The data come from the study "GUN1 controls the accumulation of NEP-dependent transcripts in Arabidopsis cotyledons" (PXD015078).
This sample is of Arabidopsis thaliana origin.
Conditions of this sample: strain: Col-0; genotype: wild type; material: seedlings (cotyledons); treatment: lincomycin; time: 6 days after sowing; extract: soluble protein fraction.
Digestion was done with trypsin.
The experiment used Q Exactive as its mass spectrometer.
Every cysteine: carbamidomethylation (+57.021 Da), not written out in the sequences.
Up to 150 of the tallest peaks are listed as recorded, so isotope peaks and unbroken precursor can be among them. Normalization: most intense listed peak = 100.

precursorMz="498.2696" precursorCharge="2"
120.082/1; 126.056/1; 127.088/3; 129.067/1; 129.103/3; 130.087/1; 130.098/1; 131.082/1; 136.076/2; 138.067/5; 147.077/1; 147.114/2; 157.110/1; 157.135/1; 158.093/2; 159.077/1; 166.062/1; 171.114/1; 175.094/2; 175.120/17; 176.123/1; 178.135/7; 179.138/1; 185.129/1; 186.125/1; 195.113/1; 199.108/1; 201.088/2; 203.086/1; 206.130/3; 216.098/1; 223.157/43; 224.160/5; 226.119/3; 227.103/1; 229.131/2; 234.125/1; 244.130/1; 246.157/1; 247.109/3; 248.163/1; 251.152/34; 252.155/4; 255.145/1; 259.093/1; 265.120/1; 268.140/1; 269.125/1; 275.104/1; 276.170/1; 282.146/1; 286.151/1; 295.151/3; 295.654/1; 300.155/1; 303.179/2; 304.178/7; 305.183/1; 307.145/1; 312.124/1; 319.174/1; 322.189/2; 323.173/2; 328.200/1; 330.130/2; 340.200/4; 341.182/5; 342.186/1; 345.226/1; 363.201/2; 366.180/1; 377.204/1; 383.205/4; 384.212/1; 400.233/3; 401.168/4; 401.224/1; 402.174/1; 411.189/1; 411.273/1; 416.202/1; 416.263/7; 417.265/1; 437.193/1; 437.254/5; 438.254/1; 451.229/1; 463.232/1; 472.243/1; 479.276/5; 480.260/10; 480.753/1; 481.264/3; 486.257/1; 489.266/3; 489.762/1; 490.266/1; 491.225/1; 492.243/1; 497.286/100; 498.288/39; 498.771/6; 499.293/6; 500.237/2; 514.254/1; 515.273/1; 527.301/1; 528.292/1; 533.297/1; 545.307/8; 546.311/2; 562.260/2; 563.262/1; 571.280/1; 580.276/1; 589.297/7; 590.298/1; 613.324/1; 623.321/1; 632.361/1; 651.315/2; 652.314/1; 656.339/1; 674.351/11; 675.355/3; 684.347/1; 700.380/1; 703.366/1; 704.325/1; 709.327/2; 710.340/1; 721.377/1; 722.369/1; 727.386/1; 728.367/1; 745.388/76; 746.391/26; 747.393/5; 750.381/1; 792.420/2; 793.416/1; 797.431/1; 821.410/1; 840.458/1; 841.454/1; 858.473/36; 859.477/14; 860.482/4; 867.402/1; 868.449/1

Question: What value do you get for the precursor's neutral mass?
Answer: The calculation (m/z − 1.00728) × 2 returns 994.525 Da.

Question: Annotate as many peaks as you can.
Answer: y1-H2O+ 157.110 | int LA-CO 157.135 | y1-NH3+ 158.093 | int AV 171.114 | y1+ 175.120 | y1+ isotope 176.123 | int LA 185.129 | int AE 201.088 | a2+ 223.157 | a2+ isotope 224.160 | b4++ 226.119 | y2-NH3+ 229.131 | y2+ 246.157 | b2+ 251.152 | b2+ isotope 252.155 | int EE 259.093 | int EAV-H2O 282.146 | int EAV 300.155 | b3-H2O+ 304.178 | b3-H2O+ isotope 305.183 | b3+ 322.189 | y3-NH3+ 328.200 | int AEE 330.130 | y3+ 345.226 | int AEEA 401.168 | int AEEA isotope 402.174 | y4+ 416.263 | y4+ isotope 417.265 | b4+ 451.229 | parent-H2O++ 489.266 | y5-H2O+ 527.301 | y5+ 545.307 | y5+ isotope 546.311 | b5-H2O+ 562.260 | b5-H2O+ isotope 563.262 | b5+ 580.276 | a6+ 623.321 | b6+ 651.315 | b6+ isotope 652.314 | y6-H2O+ 656.339 | y6+ 674.351 | y6+ isotope 675.355 | y7-NH3+ 728.367 | y7+ 745.388 | y7+ isotope 746.391 | y7+ 2nd isotope 747.393 | b7+ 750.381 | y8-H2O+ 840.458 | y8-NH3+ 841.454 | y8+ 858.473 | y8+ isotope 859.477 | y8+ 2nd isotope 860.482

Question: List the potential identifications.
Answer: HLAEEAVAR
How sure: very high
Other candidates: none

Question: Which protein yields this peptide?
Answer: Probable protein phosphatase 2C 39 (At3g15260, Q9LDA7), residues 267 to 275; it is shared, with other genes numbering 2.